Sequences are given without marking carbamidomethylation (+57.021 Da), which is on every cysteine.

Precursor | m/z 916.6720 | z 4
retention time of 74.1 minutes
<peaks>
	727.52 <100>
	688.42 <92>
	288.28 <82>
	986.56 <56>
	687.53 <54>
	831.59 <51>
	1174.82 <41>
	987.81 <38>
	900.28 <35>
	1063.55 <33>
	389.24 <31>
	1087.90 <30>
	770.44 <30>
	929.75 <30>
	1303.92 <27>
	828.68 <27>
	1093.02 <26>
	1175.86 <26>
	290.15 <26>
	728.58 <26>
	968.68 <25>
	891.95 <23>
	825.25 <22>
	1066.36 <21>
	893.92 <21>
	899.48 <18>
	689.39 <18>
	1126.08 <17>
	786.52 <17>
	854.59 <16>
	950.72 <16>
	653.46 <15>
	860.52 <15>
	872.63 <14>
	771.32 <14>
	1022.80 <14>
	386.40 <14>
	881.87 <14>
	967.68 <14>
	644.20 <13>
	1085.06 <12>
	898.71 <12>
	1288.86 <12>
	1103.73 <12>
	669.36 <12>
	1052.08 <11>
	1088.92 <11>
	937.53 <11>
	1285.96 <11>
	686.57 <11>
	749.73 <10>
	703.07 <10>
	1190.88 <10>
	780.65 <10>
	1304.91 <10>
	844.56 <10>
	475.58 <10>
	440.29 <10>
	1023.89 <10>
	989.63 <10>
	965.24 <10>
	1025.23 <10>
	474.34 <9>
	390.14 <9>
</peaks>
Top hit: CEVTYKDKFDSCSFDLEVHESTGTTPNIDIR
Conf.: 0.99
Runners-up: none in contention
Modified residues: only the fixed ones
Error: +2.3 ppm
Matched intensity: 50%
Backbone bonds with an ion: 16 of 30
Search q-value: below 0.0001
Species: Mus musculus
Observed mass: 3662.659 Da
Stretches of unproven order: C1-E2, T4-Y5, K6-D10, F14-D15, L16-H19, P26-D29, I30-R31
Assigned peaks:
<peaks>
	727.52 <100> y6
	688.42 <92> n/a
	288.28 <82> y2
	986.56 <56> y9
	687.53 <54> b11 2+
	831.59 <51> n/a
	1174.82 <41> y11
	987.81 <38> n/a
	900.28 <35> n/a
	1063.55 <33> n/a
	389.24 <31> b3
	1087.90 <30> y10
	770.44 <30> n/a
	929.75 <30> y8
	1303.92 <27> y12
	828.68 <27> y7
	1093.02 <26> n/a
	1175.86 <26> y11 iso1
	290.15 <26> b2
	728.58 <26> y6 iso1
	968.68 <25> y9-H2O
	891.95 <23> y16 2+
	825.25 <22> n/a
	1066.36 <21> y19 2+
	893.92 <21> n/a
	899.48 <18> n/a
	689.39 <18> n/a
	1126.08 <17> n/a
	786.52 <17> n/a
	854.59 <16> n/a
	950.72 <16> n/a
	653.46 <15> b5
	860.52 <15> n/a
	872.63 <14> n/a
	771.32 <14> n/a
	1022.80 <14> y18 2+
	386.40 <14> y3-NH3
	881.87 <14> n/a
	967.68 <14> n/a
	644.20 <13> b10 2+
	1085.06 <12> n/a
	898.71 <12> n/a
	1288.86 <12> n/a
	1103.73 <12> b18-H2O 2+
	669.36 <12> n/a
	1052.08 <11> n/a
	1088.92 <11> y10 iso1
	937.53 <11> n/a
	1285.96 <11> n/a
	686.57 <11> n/a
	749.73 <10> n/a
	703.07 <10> n/a
	1190.88 <10> n/a
	780.65 <10> n/a
	1304.91 <10> y12 iso1
	844.56 <10> n/a
	475.58 <10> n/a
	440.29 <10> n/a
	1023.89 <10> n/a
	989.63 <10> b16-H2O 2+
	965.24 <10> n/a
	1025.23 <10> n/a
	474.34 <9> n/a
	390.14 <9> b3 iso1
</peaks>

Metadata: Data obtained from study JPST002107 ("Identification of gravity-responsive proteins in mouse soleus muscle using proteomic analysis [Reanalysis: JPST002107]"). Sample from Mus musculus. The sample: strain: C57BL/6J; material: soleus muscle; treatment: spaceflight. enzyme=trypsin. The peptides were measured on LTQ Orbitrap Elite. Fragment tolerance: 0.5 m/z.